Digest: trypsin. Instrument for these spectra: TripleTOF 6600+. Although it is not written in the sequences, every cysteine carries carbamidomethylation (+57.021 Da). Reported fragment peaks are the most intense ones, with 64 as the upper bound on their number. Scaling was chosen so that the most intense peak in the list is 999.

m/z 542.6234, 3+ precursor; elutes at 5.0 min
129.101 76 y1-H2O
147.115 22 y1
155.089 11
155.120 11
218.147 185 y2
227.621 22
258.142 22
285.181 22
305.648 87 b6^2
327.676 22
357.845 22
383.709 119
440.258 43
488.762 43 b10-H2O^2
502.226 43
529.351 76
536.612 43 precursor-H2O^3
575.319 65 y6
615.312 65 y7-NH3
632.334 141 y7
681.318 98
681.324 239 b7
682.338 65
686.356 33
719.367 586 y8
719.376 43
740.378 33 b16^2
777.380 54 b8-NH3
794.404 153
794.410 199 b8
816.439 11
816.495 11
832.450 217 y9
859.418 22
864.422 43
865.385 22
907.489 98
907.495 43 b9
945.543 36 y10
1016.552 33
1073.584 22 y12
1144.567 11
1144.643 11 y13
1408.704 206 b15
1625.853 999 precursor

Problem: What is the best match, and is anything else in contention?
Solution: RMGHAGAIISGGKGDAK (confidence 99%)